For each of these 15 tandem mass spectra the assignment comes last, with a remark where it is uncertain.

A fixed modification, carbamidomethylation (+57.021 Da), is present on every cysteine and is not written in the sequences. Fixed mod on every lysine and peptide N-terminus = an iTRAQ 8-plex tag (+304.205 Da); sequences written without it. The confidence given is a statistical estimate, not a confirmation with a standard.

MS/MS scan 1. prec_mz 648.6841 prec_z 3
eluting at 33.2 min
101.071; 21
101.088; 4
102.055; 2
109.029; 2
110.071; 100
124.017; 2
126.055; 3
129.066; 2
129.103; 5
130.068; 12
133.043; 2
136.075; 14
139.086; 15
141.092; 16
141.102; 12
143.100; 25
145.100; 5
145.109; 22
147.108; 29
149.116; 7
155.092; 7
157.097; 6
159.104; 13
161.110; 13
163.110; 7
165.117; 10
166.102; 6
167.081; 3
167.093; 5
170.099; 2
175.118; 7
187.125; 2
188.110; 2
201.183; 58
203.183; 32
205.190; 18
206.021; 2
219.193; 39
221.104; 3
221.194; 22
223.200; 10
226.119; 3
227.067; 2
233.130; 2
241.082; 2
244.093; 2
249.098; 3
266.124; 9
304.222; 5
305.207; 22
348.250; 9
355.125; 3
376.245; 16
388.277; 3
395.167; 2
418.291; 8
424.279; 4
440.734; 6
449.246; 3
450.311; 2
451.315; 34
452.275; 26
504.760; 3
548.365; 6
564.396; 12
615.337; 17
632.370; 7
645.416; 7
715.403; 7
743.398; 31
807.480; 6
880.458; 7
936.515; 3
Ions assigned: 451.315 y1 | 564.396 y2 | 807.480 y4 | 936.515 y5 | 452.275 b1 | 615.337 b2 | 743.398 b3 | 880.458 b4 | 440.734 b4(2+) | 504.760 b5(2+) | 424.279 a1 | 715.403 a3 | 395.167 internal-HQE | 101.071 imm(Q) | 102.055 imm(E) | 110.071 imm(H) | 136.075 imm(Y) | 305.207 cleaved tag
Best candidate: FYQHQENELK [firm, 99%]

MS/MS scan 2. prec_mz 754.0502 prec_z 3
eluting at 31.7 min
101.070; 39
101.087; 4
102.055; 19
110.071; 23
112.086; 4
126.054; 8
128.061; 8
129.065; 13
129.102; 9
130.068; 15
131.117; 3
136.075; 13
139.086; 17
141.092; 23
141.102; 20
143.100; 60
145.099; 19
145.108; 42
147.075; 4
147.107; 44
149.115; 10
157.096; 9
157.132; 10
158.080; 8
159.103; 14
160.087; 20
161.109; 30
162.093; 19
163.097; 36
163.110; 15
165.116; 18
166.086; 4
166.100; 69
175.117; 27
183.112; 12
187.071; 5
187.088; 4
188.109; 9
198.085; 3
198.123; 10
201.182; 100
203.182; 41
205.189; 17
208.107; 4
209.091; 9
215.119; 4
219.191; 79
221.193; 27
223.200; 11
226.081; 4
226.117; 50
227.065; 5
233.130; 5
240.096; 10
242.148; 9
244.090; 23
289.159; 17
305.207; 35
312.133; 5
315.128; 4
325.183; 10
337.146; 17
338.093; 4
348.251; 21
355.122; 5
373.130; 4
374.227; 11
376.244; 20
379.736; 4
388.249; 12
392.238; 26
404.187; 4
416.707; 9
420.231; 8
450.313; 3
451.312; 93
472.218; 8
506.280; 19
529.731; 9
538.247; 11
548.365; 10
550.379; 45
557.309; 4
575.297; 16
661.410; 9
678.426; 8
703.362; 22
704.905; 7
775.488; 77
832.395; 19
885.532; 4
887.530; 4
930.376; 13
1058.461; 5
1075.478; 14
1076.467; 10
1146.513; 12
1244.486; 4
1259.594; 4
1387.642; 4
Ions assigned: 451.312 y1 | 550.379 y2 | 775.488 y4 | 388.249 y4(2+) | 392.238 b1 | 506.280 b2 | 930.376 b5 | 1244.486 b8 | 661.410 y3-NH3 | 379.736 y4-NH3(2+) | 575.297 b3-H3PO4 | 703.362 b4-H3PO4 | 832.395 b5-H3PO4 | 1075.478 b7-H3PO4 | 1146.513 b8-H3PO4 | 1259.594 b9-H3PO4 | 315.128 internal-QDA | 325.183 internal-PQV | 355.122 internal-EQD-H2O | 373.130 internal-EQD | 101.070 imm(Q) | 102.055 imm(E) | 305.207 cleaved tag
Best candidate: SNS[Phospho]QEQDALQPQVK [firm, 99%]

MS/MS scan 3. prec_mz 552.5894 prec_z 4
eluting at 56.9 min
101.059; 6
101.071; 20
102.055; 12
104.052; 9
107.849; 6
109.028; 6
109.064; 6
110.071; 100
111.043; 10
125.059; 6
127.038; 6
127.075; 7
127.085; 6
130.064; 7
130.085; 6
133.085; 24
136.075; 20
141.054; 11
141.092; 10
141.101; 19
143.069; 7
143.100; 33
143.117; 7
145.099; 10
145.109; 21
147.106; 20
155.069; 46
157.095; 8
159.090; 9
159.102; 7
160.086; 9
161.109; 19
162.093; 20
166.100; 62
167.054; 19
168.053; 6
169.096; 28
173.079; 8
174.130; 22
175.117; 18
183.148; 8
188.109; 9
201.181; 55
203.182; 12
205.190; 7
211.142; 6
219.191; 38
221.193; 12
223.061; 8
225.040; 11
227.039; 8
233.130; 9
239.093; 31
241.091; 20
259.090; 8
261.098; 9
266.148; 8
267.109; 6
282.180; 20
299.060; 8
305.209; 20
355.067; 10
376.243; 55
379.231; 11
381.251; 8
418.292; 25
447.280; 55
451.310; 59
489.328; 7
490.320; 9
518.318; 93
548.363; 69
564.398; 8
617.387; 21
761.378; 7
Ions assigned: 451.310 y1 | 548.363 y2 | 376.243 b1 | 447.280 b2 | 518.318 b3 | 617.387 b4 | 490.320 a3 | 266.148 internal-PPA | 379.231 internal-PPAL | 102.055 imm(E) | 110.071 imm(H) | 305.209 cleaved tag
Best candidate: AAAVPPALVVLSHEPK [good, 90%]

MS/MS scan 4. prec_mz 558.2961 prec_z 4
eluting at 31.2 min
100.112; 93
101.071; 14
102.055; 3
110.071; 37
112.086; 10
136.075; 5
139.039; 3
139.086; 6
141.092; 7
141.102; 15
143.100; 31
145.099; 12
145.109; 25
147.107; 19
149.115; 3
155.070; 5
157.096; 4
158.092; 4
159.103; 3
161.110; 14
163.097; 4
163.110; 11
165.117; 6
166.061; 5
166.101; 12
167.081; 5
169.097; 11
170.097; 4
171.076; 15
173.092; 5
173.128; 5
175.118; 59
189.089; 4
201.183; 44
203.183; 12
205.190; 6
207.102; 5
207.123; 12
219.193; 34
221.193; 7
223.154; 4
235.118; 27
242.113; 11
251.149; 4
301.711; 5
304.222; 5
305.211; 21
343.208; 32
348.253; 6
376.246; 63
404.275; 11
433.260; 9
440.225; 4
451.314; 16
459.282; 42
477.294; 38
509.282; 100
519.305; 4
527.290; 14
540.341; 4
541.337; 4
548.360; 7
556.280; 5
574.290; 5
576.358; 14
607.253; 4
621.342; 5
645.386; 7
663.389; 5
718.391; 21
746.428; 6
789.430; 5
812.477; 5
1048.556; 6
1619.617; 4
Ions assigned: 175.118 y1 | 343.208 y3 | 607.253 y5 | 376.246 b1 | 477.294 b2 | 576.358 b3 | 663.389 b4 | 158.092 y1-NH3 | 509.282 y5-H3PO4 | 459.282 b2-H2O | 645.386 b4-H2O | 746.428 b5-H2O | 348.253 a1 | 548.360 a3 | 718.391 internal-PHIVRD | 110.071 imm(H) | 112.086 imm(R-NH3) | 305.211 cleaved tag
Best candidate: ATVSTAAPHIVRDPS[Phospho]PAR [fair, 75%] or ATVST[Phospho]AAPHIVRDPSPAR [speculative, 10%]

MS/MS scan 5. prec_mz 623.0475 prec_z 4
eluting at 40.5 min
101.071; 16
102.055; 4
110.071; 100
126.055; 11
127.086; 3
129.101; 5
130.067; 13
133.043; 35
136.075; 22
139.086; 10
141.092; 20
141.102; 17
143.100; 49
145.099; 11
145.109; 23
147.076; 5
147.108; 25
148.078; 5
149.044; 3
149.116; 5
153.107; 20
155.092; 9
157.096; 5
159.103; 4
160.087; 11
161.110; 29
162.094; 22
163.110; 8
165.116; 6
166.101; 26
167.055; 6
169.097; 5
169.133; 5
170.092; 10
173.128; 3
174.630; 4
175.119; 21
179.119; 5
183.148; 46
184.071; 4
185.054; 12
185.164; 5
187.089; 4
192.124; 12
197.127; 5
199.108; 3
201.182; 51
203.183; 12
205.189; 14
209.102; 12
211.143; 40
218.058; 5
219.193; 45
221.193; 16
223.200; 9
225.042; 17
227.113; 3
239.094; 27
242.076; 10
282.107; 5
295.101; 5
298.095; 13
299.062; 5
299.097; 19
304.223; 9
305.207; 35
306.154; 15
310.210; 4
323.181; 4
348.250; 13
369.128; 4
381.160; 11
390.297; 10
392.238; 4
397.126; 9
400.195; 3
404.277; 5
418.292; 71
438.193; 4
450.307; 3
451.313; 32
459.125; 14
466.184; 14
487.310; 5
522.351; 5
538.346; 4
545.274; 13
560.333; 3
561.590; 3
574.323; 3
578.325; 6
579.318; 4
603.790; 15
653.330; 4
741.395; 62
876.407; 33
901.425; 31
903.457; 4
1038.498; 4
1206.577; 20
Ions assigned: 175.119 y1 | 545.274 y4 | 741.395 y6 | 901.425 y7 | 1038.498 y8 | 1206.577 y10 | 603.790 y10(2+) | 653.330 y11(2+) | 418.292 b1 | 578.325 b2 | 400.195 y3-NH3 | 876.407 b6-H3PO4 | 390.297 a1 | 306.154 internal-PAH | 310.210 internal-PIV | 466.184 internal-PAHC | 101.071 imm(Q) | 110.071 imm(H) | 133.043 imm(C(cam))
Best candidate: LCGGS[Phospho]DPIVPAHCPVQNQR [firm, 99%]

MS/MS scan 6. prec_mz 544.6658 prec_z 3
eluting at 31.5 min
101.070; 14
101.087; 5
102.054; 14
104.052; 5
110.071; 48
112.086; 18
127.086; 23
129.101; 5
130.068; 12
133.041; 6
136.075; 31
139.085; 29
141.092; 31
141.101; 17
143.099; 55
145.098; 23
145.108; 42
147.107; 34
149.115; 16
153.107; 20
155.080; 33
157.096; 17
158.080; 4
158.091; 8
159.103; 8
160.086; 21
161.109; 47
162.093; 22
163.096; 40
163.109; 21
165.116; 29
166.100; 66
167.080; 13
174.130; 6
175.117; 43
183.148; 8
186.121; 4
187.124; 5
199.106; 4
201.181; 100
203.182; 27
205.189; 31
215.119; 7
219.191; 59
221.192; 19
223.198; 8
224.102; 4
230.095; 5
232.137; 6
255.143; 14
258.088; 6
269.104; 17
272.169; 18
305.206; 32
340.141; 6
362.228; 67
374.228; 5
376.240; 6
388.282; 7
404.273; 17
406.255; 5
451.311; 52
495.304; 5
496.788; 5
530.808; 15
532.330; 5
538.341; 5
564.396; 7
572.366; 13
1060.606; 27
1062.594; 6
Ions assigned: 175.117 y1 | 272.169 y2 | 1060.606 y6 | 530.808 y6(2+) | 362.228 b1 | 572.366 b3 | 158.091 y1-NH3 | 255.143 y2-NH3 | 112.086 imm(R-NH3) | 133.041 imm(C(cam)) | 305.206 cleaved tag
Best candidate: GPLPCVKPR [good, 90%]

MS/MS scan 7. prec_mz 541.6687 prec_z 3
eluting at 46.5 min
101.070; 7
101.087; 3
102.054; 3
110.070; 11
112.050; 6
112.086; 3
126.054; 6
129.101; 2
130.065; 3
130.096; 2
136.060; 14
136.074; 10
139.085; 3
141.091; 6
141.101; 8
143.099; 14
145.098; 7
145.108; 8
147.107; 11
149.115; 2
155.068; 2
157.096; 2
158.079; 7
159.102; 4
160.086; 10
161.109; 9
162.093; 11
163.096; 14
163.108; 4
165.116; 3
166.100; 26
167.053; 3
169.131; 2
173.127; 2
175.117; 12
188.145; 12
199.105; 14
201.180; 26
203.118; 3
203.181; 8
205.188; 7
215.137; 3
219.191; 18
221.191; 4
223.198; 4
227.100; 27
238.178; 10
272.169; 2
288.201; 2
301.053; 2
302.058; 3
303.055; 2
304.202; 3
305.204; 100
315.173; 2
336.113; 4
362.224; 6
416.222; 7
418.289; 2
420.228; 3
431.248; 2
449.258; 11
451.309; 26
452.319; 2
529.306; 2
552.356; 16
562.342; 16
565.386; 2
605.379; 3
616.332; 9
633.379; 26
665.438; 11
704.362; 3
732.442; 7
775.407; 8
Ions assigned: 451.309 y1 | 552.356 y2 | 665.438 y3 | 362.224 b1 | 449.258 b2 | 562.342 b3 | 633.379 b4 | 732.442 b5 | 431.248 b2-H2O | 605.379 a4 | 102.054 imm(E)
Best candidate: GSLAVPEITK [good, 90%]

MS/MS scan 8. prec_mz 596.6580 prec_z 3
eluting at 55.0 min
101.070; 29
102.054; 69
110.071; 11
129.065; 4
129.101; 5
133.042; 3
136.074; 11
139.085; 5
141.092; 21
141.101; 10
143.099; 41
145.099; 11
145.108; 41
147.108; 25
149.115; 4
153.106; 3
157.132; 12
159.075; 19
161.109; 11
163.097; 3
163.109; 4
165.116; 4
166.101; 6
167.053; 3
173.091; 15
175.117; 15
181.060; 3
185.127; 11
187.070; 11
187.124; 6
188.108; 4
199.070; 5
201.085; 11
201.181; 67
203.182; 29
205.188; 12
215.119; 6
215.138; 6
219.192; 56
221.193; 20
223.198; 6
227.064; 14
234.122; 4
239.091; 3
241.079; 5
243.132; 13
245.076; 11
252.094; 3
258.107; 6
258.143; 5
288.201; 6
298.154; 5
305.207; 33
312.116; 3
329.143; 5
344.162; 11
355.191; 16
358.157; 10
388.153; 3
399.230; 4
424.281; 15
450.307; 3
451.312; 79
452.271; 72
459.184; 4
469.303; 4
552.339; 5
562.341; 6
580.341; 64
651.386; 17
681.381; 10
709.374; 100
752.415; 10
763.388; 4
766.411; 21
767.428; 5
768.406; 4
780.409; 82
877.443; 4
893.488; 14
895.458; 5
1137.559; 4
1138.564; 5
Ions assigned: 451.312 y1 | 651.386 y3 | 766.411 y4 | 895.458 y5 | 452.271 b1 | 709.374 b3 | 780.409 b4 | 893.488 b5 | 1137.559 b7 | 562.341 y2-H2O | 877.443 y5-H2O | 763.388 b4-NH3 | 424.281 a1 | 552.339 a2 | 681.381 a3 | 752.415 a4 | 329.143 internal-QEA | 358.157 internal-LED | 101.070 imm(Q) | 102.054 imm(E) | 305.207 cleaved tag | 1138.564 b7 M+1
Best candidate: FQEALEDAEK [firm, 99%]

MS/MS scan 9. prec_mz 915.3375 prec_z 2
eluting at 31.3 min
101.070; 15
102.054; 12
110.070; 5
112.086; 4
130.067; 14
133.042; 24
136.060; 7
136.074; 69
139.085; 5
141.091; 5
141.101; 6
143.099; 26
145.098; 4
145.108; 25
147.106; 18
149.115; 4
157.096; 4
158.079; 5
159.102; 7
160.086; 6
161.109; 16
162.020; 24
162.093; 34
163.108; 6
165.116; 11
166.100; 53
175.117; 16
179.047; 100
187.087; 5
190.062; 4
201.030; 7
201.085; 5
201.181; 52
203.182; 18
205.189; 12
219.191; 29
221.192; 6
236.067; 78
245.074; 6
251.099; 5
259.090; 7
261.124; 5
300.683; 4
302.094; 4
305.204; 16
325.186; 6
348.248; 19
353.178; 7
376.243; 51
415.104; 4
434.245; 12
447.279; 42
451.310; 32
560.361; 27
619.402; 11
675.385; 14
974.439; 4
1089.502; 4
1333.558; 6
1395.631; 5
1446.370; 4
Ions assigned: 179.047 y1 | 236.067 y2 | 376.243 b1 | 447.279 b2 | 560.361 b3 | 675.385 b4 | 1333.558 b10-H3PO4 | 348.248 a1 | 102.054 imm(E) | 133.042 imm(C(cam)) | 136.074 imm(Y)
Best candidate: AAIDS[Phospho]DDDEDYGC [good, 95%]

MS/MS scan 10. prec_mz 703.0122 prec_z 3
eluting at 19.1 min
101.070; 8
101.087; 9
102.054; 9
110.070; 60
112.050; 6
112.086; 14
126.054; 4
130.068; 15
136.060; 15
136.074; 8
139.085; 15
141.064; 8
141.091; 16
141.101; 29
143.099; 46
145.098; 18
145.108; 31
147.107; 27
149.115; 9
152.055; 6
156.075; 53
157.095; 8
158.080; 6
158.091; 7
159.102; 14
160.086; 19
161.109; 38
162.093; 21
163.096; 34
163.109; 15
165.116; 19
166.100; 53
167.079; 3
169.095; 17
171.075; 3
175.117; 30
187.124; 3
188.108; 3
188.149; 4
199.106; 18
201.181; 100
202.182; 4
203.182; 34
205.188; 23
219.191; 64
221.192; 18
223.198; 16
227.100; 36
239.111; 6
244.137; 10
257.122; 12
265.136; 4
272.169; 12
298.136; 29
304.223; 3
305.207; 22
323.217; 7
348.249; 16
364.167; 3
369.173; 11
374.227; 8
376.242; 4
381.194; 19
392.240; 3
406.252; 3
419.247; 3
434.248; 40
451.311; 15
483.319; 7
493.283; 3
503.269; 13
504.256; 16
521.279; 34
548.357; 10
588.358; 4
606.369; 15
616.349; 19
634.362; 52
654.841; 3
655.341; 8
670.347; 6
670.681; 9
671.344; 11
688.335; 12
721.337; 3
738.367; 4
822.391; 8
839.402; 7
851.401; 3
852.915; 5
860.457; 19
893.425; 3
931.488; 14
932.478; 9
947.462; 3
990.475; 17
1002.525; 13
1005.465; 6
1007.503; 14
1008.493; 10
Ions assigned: 175.117 y1 | 434.248 b1 | 521.279 b2 | 634.362 b3 | 860.457 b5 | 931.488 b6 | 1002.525 b7 | 158.091 y1-NH3 | 244.137 y2-H3PO4 | 381.194 y3-H3PO4 | 738.367 y7-H3PO4 | 839.402 y8-H3PO4 | 1007.503 y10-H3PO4 | 504.256 y10-H3PO4(2+) | 688.335 y14-H3PO4(2+) | 503.269 b2-H2O | 616.349 b3-H2O | 406.252 a1 | 493.283 a2 | 606.369 a3 | 670.347 p-H3PO4(3+) | 298.136 internal-PEA | 369.173 internal-PEAA | 102.054 imm(E) | 110.070 imm(H) | 112.086 imm(R-NH3) | 305.207 cleaved tag | 670.681 p-H3PO4(3+) M+1
Best candidate: ESLPEAAPATGGSRHS[Phospho]R [good, 95%]

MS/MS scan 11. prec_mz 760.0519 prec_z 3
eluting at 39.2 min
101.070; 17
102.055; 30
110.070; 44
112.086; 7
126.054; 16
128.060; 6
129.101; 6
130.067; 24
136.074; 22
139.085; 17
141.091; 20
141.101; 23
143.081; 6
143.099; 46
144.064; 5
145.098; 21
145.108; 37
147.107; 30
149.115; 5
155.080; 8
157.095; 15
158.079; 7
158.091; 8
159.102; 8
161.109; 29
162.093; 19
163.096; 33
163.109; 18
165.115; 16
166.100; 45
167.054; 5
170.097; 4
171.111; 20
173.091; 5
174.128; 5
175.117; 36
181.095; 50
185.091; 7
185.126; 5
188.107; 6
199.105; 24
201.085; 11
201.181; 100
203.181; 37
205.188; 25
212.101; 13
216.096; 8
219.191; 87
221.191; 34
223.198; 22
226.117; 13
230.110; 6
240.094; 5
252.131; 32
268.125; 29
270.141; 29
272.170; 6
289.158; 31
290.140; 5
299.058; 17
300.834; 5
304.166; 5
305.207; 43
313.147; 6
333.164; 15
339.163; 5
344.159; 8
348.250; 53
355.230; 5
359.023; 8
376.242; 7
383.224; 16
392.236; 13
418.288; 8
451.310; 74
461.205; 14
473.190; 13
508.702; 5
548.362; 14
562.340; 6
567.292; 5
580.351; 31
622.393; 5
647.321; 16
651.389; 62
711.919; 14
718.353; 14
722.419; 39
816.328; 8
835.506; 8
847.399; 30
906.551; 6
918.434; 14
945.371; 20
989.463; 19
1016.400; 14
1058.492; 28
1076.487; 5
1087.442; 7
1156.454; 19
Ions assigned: 451.310 y1 | 580.351 y2 | 651.389 y3 | 722.419 y4 | 835.506 y5 | 906.551 y6 | 392.236 b1 | 816.328 b5 | 945.371 b6 | 1016.400 b7 | 1087.442 b8 | 562.340 y2-H2O | 647.321 b4-H3PO4 | 718.353 b5-H3PO4 | 847.399 b6-H3PO4 | 918.434 b7-H3PO4 | 989.463 b8-H3PO4 | 1076.487 b9-H3PO4 | 1156.454 b9-H2O | 102.055 imm(E) | 305.207 cleaved tag
Best candidate: SGS[Phospho]EAEAASPTALAAEK [good, 90%]

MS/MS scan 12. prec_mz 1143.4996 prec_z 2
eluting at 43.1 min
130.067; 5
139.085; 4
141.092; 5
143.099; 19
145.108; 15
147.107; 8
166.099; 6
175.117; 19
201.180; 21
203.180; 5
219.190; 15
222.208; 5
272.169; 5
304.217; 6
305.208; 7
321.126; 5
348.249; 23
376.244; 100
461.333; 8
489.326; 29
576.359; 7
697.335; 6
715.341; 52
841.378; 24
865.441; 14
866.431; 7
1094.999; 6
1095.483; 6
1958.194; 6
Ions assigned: 175.117 y1 | 715.341 y8 | 376.244 b1 | 489.326 b2 | 576.359 b3 | 865.441 b6 | 697.335 y8-H2O | 841.378 y10-H3PO4 | 348.249 a1 | 461.333 a2 | 305.208 cleaved tag
Best candidate: AISSSDYFGDGS[Phospho]PGGTGGNR [good, 90%]

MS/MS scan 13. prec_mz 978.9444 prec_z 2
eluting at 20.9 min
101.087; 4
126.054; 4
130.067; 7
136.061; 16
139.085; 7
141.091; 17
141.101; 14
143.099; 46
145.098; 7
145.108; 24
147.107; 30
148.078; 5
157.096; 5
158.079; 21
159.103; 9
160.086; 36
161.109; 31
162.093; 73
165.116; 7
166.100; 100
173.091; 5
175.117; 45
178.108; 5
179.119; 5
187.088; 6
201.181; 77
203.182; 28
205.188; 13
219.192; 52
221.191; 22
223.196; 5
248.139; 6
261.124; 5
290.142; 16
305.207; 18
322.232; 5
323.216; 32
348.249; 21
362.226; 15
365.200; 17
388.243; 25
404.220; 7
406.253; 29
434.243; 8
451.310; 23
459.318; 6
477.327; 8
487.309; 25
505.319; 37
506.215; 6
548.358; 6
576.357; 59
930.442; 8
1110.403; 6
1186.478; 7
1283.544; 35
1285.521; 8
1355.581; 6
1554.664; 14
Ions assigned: 175.117 y1 | 290.142 y2 | 506.215 y4 | 406.253 b1 | 505.319 b2 | 576.357 b3 | 1186.478 y11-H3PO4 | 1283.544 y12-H3PO4 | 487.309 b2-H2O | 477.327 a2 | 548.358 a3 | 305.207 cleaved tag
Best candidate: TVAPPAANES[Phospho]ESEDR [good, 95%] or TVAPPAANESES[Phospho]EDR [speculative, 5%]

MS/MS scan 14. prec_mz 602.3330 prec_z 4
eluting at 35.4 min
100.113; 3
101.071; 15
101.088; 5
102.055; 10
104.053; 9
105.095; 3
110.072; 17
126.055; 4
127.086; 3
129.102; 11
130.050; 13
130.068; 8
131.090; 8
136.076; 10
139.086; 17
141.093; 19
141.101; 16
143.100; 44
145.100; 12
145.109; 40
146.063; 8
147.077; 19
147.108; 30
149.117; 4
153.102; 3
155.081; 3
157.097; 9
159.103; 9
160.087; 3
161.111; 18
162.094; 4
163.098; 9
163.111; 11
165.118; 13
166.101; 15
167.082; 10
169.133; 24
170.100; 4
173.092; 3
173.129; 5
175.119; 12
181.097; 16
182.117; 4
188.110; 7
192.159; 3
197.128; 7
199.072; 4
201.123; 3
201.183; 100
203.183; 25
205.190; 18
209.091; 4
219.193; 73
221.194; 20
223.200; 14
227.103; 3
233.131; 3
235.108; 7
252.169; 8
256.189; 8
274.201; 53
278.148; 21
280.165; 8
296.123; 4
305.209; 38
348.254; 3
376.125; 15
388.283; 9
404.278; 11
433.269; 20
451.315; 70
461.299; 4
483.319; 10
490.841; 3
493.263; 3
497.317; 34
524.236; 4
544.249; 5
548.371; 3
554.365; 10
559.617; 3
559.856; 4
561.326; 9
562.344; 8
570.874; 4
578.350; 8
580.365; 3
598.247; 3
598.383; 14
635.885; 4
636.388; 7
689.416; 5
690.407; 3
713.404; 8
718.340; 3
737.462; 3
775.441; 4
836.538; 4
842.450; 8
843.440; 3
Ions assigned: 451.315 y1 | 598.383 y2 | 713.404 y3 | 842.450 y4 | 433.269 b1 | 561.326 b2 | 497.317 b3(2+) | 635.885 b6-H3PO4(2+) | 101.071 imm(Q) | 102.055 imm(E) | 305.209 cleaved tag
Best candidate: QQKPPT[Phospho]PVEDFK [good, 90%]

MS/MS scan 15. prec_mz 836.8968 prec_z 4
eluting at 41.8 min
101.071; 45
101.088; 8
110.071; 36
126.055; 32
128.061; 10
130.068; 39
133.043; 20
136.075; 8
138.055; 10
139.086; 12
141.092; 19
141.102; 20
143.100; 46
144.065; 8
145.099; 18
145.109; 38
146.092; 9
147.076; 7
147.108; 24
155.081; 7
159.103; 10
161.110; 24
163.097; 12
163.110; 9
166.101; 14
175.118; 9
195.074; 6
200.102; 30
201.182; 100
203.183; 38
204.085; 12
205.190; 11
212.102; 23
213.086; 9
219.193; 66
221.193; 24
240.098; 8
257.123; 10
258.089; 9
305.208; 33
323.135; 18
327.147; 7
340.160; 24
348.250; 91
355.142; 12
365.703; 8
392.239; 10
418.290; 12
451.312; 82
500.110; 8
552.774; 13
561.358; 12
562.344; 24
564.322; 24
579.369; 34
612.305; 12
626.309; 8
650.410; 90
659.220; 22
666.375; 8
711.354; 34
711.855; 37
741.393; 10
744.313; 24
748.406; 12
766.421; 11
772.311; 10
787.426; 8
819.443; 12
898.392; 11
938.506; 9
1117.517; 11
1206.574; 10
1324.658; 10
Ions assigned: 451.312 y1 | 579.369 y2 | 650.410 y3 | 1324.658 y9 | 711.354 y10(2+) | 392.239 b1 | 564.322 b3 | 766.421 b5 | 938.506 b7 | 561.358 y2-H2O | 562.344 y2-NH3 | 748.406 b5-H2O | 819.443 b6-H2O | 355.142 internal-PPC | 659.220 internal-PPCSCG | 101.071 imm(Q) | 133.043 imm(C(cam)) | 305.208 cleaved tag | 711.855 y10(2+) M+1
Best candidate: STATTATS[Phospho]DFAQQTQPPCSCGIAQK [fair, 70%] or STATTAT[Phospho]SDFAQQTQPPCSCGIAQK [speculative, 10%]

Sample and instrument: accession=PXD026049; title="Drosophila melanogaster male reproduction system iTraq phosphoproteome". This one is from Drosophila melanogaster. The study asks how Wolbachia (wMel) infection changes the phosphoproteome of the male reproductive system of Drosophila melanogaster, in relation to spermatogenesis. Male reproductive systems from Wolbachia-infected flies and uninfected (Wolbachia-free) flies were compared in three biological replicates each using iTRAQ labelling and phosphopeptide enrichment. Recorded for this sample: material: male reproductive system (testis, accessory gland, ejaculatory duct, ejaculatory bulb); extract: TiO2 phosphopeptide enrichment; mixed conditions: Wolbachia wMel-infected and uninfected males, 3 replicates each. The proteins underwent trypsin digestion. Measured on Q Exactive HF (HCD).